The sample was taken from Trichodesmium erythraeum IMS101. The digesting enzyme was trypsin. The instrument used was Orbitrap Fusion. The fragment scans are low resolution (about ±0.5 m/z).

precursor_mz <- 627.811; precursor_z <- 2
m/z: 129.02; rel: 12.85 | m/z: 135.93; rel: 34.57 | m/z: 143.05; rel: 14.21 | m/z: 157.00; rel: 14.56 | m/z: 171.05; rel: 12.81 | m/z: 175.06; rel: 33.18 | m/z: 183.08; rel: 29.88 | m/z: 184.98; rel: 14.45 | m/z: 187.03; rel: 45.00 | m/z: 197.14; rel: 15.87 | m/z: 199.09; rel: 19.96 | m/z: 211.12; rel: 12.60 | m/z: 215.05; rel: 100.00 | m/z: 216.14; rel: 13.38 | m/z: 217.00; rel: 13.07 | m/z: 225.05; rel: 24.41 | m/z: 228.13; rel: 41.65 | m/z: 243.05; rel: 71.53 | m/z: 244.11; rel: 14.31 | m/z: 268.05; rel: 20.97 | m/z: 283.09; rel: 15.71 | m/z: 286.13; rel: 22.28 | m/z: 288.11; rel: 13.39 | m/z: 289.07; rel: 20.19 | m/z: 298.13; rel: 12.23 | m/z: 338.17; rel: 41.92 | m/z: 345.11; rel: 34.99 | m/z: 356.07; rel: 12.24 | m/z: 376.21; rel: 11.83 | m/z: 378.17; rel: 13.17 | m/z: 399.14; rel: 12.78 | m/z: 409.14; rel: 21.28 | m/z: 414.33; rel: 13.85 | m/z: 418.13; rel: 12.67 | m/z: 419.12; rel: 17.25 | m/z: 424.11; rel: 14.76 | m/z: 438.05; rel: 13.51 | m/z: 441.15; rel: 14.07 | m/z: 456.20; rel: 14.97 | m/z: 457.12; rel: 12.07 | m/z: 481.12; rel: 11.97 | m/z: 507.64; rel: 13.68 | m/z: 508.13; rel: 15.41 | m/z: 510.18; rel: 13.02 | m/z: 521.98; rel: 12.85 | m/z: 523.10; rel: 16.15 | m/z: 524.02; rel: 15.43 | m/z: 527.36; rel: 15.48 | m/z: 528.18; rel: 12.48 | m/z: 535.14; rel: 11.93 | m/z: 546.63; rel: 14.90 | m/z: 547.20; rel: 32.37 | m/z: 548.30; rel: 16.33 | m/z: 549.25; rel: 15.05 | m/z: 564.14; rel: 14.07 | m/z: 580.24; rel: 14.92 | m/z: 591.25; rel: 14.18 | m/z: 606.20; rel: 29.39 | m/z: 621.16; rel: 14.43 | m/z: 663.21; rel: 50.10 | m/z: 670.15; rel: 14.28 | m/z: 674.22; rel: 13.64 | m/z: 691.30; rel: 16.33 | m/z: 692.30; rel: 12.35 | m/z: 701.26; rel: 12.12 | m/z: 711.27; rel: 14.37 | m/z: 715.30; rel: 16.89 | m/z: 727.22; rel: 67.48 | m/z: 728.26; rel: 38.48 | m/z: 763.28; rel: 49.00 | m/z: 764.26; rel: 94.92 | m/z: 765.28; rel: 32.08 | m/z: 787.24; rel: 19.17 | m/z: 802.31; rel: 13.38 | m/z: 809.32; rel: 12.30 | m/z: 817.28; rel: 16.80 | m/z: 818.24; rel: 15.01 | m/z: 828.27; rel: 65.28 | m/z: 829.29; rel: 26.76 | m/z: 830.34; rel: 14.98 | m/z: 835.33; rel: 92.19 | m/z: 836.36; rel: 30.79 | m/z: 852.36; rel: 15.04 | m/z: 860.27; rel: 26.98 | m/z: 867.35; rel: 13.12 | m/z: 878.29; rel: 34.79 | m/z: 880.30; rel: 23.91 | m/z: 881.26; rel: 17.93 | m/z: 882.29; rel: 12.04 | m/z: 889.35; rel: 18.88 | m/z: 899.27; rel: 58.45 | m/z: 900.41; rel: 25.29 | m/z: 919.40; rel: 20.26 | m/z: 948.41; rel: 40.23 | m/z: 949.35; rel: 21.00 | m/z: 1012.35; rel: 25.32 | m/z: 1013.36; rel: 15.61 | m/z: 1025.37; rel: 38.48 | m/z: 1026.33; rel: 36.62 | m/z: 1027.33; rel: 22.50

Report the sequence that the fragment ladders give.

For precursor m/z 627.811 and charge 2+: neutral mass 1253.607 Da.

y ladder (C-terminus first), start = water + proton (19.018):
y1 175.06: +156.04 = R
y2 289.07: +114.01 = N
y3 376.21: +87.14 = S
y4 523.10: +146.89 = perhaps F, or M(+15.99)
y5 670.15: +147.05 = F
y6 727.22: +57.07 = G
y7 828.27: +101.05 = T
y8 899.27: +71.00 = A
y9 1012.35: +113.08 = L/I
What remains between the final y ion and the whole peptide (MH+)? 242.26 = a gap, perhaps E + L/I, or K/Q + N

b ladder, read from the N-terminal end, beginning with a proton (1.007):
b2 243.05: +242.04 = a gap, perhaps E + L/I, or K/Q + N
b3 356.07: +113.02 = L/I

Result: <242.04>LATGF<146.89>SNR, incomplete where a mass is shown. L is written for L/I.

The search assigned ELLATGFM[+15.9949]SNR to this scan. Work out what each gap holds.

- EL: calculated 242.127, observed 242.04
- M[+15.9949]: calculated 147.035, observed 146.89
The peptide's calculated mass is 1253.607 Da.

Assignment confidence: almost certain, 99%
Annotated peaks: {"157.00": "y1-H2O", "175.06": "y1", "215.05": "a2", "225.05": "b2-H2O", "243.05": "b2", "289.07": "y2", "338.17": "b3-H2O", "356.07": "b3", "376.21": "y3", "399.14": "a4", "409.14": "b4-H2O", "510.18": "b5-H2O", "523.10": "y4", "670.15": "y5", "727.22": "y6", "728.26": "y6 iso1", "828.27": "y7", "829.29": "y7 iso1", "899.27": "y8", "900.41": "y8 iso1", "948.41": "b9-H2O", "949.35": "b9-H2O iso1", "1012.35": "y9", "1013.36": "y9 iso1"}